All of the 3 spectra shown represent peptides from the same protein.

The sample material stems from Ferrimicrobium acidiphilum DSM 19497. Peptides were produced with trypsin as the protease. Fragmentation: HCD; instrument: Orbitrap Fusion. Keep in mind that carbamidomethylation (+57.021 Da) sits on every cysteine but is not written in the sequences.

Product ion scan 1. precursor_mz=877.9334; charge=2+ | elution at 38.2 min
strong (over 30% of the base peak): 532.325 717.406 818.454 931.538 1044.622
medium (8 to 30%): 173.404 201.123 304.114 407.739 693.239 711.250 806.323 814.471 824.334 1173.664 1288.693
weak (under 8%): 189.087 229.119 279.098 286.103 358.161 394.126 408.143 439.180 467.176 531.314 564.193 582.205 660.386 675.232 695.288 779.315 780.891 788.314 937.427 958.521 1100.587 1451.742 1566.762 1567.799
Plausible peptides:
- TSDYDELITGQPIFR (prob. 99%)
Peaks accounted for:
818.45 → y_7
931.54 → y_8
717.41 → y_6
532.33 → y_4
1044.62 → y_9
1288.69 → y_11
1173.66 → y_10
824.33 → b_7
304.11 → b_3
693.24 → b_6-H2O
806.32 → b_7-H2O
711.25 → b_6
660.39 → y_5
582.21 → b_5
564.19 → b_5-H2O
286.10 → b_3-H2O
394.13 → internal DYD
358.16 → internal DEL
439.18 → a_4
279.10 → internal DY
467.18 → b_4
408.14 → internal YDE
189.09 → b_2

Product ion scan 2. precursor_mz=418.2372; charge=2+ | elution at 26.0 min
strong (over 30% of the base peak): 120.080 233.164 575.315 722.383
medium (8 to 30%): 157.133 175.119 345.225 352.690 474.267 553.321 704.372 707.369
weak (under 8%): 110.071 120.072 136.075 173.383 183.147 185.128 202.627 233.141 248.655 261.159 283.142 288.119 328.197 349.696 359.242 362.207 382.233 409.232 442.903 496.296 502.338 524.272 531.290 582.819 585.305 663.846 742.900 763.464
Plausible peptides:
- LFTEGIR (prob. 99%)
Peaks accounted for:
575.32 → y_5
120.08 → Imm-F
233.16 → a_2
722.38 → y_6
345.23 → y_3
474.27 → y_4
704.37 → y_6-H2O
175.12 → y_1
352.69 → y_6-H2O(2+)
261.16 → b_2
409.23 → precursor-H2O(2+)
328.20 → y_3-NH3
288.12 → internal TEG
362.21 → b_3

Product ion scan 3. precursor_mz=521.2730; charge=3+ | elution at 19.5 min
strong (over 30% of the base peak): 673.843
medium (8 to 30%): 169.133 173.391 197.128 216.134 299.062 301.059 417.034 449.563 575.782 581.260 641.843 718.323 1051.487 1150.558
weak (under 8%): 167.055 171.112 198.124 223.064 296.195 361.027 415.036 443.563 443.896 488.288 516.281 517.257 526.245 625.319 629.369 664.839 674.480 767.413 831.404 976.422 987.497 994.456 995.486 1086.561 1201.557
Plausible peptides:
- SKPVVGYLHTGM[+15.9949]EK (prob. 99%)
Peaks accounted for:
673.84 → y_12(2+)
449.56 → y_12(3+)
216.13 → b_2
575.78 → y_10(2+)
641.84 → y_12-CH4SO(2+)
1150.56 → y_10
1051.49 → y_9
197.13 → internal PV
169.13 → internal PV-CO
718.32 → y_6
581.26 → y_5
625.32 → y_11(2+)
831.40 → y_7
296.20 → internal PVV
526.25 → y_9(2+)
664.84 → y_12-H2O(2+)
198.12 → b_2-H2O
987.50 → y_9-CH4SO
1086.56 → y_10-CH4SO
516.28 → internal PVVGY
629.37 → internal PVVGYL

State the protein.
NADH-quinone oxidoreductase subunit D (nqo4, A0A0D8FXH2).

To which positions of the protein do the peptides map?
SKPVVGYLHTGMEK (96-109), TSDYDELITGQPIFR (242-256), LFTEGIR (371-377).

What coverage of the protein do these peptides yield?
The peptides cover 36 of the 450 residues, i.e. 8%.